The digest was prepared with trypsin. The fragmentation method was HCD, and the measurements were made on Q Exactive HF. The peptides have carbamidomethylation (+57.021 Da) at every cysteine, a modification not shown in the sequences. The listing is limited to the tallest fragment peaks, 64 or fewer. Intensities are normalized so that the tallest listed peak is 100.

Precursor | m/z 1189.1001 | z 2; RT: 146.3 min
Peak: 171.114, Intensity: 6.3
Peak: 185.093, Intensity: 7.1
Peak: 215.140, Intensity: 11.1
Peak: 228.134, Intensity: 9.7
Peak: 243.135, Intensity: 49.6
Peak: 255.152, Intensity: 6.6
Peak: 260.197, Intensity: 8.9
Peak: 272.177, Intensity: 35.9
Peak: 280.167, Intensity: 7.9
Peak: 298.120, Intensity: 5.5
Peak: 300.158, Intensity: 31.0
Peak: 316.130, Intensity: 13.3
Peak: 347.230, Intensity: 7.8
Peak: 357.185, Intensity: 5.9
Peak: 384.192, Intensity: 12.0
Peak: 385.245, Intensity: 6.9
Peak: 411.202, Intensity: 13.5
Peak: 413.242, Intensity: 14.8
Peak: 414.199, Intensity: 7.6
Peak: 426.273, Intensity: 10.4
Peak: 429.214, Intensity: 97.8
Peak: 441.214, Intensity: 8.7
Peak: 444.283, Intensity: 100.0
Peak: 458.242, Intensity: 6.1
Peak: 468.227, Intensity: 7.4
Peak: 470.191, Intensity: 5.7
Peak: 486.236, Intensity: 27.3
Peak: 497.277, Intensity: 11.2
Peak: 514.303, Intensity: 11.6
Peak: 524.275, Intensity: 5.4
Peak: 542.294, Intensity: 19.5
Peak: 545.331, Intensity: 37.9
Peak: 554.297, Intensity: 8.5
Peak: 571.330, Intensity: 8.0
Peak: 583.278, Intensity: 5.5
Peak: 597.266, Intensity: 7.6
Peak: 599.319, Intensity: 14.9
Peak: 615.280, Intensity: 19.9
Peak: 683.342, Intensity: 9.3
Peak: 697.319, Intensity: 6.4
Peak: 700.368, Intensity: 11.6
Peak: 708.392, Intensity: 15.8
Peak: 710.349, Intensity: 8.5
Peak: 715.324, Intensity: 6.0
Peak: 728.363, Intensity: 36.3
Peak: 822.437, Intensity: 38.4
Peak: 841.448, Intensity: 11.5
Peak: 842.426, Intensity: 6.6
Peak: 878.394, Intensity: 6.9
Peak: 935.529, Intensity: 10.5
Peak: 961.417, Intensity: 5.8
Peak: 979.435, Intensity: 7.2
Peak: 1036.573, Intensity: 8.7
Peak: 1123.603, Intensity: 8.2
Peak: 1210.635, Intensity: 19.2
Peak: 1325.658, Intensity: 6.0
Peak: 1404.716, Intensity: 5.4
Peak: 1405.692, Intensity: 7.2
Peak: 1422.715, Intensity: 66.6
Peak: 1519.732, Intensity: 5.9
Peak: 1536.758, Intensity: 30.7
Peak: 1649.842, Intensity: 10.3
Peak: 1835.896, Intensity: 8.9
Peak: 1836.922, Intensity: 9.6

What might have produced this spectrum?
LEWIGEINPDSSTINYTPSLK - near certain, 99%

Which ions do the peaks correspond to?
internal IG (171.114), internal PS (185.093), a2 (215.140), internal IN (228.134), b2 (243.135), y2 (260.197), internal EW-18 (298.120), internal IGE (300.158), internal EW (316.130), y3 (347.230), b3-18 (411.202), internal IGEI (413.242), internal GEIN (414.199), y4-18 (426.273), b3 (429.214), y4 (444.283), internal EWIG (486.236), a4 (514.303), b4 (542.294), y5 (545.331), b5 (599.319), a6 (700.368), y6 (708.392), b6-18 (710.349), b6 (728.363), y7 (822.437), b7 (841.448), y8 (935.529), y9 (1036.573), y10 (1123.603), y11 (1210.635), y12 (1325.658), y13-18 (1404.716), y13-17 (1405.692), y13 (1422.715), y14-17 (1519.732), y14 (1536.758), y15 (1649.842), y17 (1835.896)

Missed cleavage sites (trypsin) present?
No missed sites.

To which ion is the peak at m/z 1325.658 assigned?
m/z 1325.658 is labelled y12, which refers to the last 12 residues (DSSTINYTPSLK), charge 1+.